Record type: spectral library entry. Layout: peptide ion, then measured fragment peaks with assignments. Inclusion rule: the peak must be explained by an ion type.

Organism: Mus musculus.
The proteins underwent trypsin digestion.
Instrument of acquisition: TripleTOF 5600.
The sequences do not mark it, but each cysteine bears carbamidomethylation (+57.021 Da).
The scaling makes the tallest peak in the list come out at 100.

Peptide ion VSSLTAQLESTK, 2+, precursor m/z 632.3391
776.42, 100 = y7;
256.13, 85 = b3-H2O;
335.20, 77 = y3;
877.47, 76 = y8;
1077.58, 61 = y10;
577.32, 54 = y5;
1164.61, 54 = y11;
187.11, 46 = b2;
147.12, 39 = y1;
530.28, 39 = y10-H2O^2+;
488.28, 25 = b5;
990.54, 23 = y9
Probability correct: 99%

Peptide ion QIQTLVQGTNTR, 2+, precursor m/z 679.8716
775.41, 100 = y7;
676.33, 100 = y6;
1117.60, 100 = y10;
989.54, 90 = y9;
888.47, 80 = y8;
548.29, 66 = y5;
214.15, 61 = a2;
1100.57, 61 = y10-NH3;
353.18, 61 = b3-NH3;
658.33, 57 = y6-H2O;
242.15, 51 = b2;
453.24, 47 = b4-H2O;
454.24, 47 = b4-NH3;
670.86, 42 = precursor-H2O^2+;
225.12, 37 = b2-NH3;
175.12, 33 = y1;
1099.58, 32 = y10-H2O;
352.20, 24 = b3-H2O;
228.13, 23 = internal VQ;
567.31, 23 = b5-NH3;
224.14, 23 = b2-H2O;
566.32, 23 = b5-H2O;
491.26, 21 = y4;
531.26, 21 = y5-NH3
Probability correct: 99%

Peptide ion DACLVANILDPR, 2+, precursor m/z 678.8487
272.17, 100 = y2;
347.10, 59 = b3;
798.45, 33 = y7;
897.50, 22 = y8;
175.12, 20 = y1;
1010.59, 19 = y9;
483.25, 10 = y4-NH3;
541.24, 10 = b5-H2O;
387.19, 8 = y3
Probability correct: 99%

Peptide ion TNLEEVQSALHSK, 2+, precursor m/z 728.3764
216.10, 100 = b2;
371.21, 47 = y3;
642.36, 39 = y6;
753.39, 33 = y7-NH3;
770.41, 32 = y7;
998.51, 31 = y9;
1127.60, 29 = y10;
980.52, 24 = y9-H2O;
234.15, 22 = y2;
752.40, 20 = y7-H2O;
1109.55, 18 = y10-H2O;
353.20, 16 = y3-H2O;
312.16, 16 = b3-NH3;
329.18, 16 = b3;
110.07, 13 = Imm-H;
1240.63, 13 = y11;
441.19, 13 = b4-NH3;
587.27, 13 = b5;
1222.66, 12 = y11-H2O
Probability correct: 99%